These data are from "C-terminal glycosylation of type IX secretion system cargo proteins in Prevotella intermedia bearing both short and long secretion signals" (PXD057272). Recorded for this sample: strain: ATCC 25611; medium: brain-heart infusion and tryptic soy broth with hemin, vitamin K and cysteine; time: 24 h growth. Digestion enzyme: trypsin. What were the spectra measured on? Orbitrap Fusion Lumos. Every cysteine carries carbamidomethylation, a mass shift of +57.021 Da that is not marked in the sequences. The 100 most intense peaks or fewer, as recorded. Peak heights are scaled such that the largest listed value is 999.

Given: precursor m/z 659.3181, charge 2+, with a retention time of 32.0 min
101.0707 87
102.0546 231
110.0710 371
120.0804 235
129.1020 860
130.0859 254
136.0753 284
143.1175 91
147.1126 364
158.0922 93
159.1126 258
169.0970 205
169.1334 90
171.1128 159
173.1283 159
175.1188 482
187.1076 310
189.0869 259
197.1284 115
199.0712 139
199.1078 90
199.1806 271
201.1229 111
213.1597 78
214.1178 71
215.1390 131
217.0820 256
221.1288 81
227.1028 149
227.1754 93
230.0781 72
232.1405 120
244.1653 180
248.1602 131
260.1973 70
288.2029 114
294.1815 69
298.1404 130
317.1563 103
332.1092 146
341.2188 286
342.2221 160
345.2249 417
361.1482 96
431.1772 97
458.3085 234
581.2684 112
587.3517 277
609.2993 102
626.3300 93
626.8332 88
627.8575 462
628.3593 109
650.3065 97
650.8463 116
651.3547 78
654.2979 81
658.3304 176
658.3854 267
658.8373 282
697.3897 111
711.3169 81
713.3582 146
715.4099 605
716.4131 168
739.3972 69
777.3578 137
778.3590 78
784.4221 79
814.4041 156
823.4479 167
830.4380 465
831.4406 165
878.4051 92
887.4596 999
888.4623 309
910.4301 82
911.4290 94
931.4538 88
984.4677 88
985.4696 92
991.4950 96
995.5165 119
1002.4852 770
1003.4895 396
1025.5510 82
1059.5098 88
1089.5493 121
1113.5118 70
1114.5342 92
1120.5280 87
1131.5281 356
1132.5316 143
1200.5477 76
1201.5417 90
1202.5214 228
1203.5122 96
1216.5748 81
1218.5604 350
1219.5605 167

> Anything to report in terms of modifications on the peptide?
Yes, as follows: deamidation on N6.

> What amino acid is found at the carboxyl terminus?
R (arginine).

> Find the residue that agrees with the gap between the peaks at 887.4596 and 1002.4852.
Subtraction gives 115.0256, which matches the residue mass of aspartate (D) (115.0269).

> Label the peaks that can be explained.
102.0546 (imm(E)), 158.0922 (y1-NH3), 159.1126 (a2), 169.0970 (b2-H2O), 175.1188 (y1), 187.1076 (b2), 230.0781 (int GN(deam)G), 288.2029 (y2), 298.1404 (b3-H2O), 332.1092 (int SED), 345.2249 (y3), 431.1772 (b4), 458.3085 (y4), 587.3517 (y5), 650.3065 (parent-H2O 2+), 715.4099 (y7), 716.4131 (y7 isotope), 830.4380 (y8), 831.4406 (y8 isotope), 887.4596 (y9), 888.4623 (y9 isotope), 984.4677 (y10-H2O), 985.4696 (y10-H2O isotope), 1002.4852 (y10), 1003.4895 (y10 isotope), 1113.5118 (y11-H2O), 1131.5281 (y11), 1132.5316 (y11 isotope), 1200.5477 (y12-H2O), 1201.5417 (y12-NH3), 1218.5604 (y12), 1219.5605 (y12 isotope)

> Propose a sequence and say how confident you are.
VSEDGN(deam)GAEIGLR, firm, 99%

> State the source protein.
Deoxyribonuclease HsdR (CTM58_00670, A0A2M8TS53), residues 314 to 326; number of other genes with the same peptide: 8.

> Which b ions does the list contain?
b2 and b4.

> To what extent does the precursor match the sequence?
Using the theoretical m/z of 659.3177, one obtains an error of +0.6 ppm.